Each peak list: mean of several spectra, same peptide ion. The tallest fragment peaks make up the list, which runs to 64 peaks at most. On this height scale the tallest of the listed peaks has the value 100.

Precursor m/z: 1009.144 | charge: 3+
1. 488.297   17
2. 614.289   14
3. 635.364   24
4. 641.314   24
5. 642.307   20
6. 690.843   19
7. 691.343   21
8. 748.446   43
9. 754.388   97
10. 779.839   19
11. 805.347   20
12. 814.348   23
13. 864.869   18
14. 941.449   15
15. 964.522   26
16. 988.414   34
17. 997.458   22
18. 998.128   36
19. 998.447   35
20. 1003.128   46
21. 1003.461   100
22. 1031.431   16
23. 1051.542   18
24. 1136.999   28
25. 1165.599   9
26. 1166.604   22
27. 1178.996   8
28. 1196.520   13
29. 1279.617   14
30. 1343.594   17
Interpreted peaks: 488.297 = y4, 635.364 = y5 +F, 748.446 = y6 +L, 964.522 = y8 +DT, 1051.542 = y9 +S, 1165.599 = y10 +N, 1279.617 = y11 +N, 690.843 = y12²⁺ +T, 641.314 = b5, 754.388 = b6 +I, 614.289 = b10²⁺, 779.839 = b13²⁺ +DDT, 1031.431 = b18²⁺, 814.348 = b14-H2O²⁺, 864.869 = b15-H2O²⁺, 1003.128 = prec-H2O³⁺, 1003.461 = prec-NH3³⁺, 642.307 = b5+i, 691.343 = y12²⁺+i
Leading candidate: RSPNWIWADTDDTSTNNSDTLFEVIK (prob. 90%)
Mods: none
Molecular formula: C132H197N35O47
Theoretical neutral mass: 3024.4101 Da
Intensity explained: 70%
Residues whose order the peaks leave open: R1-W5, W7-T10, D11-T13, D19-T20, E23-K26

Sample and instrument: Sample species: Zea mays. Fragmentation type: CID.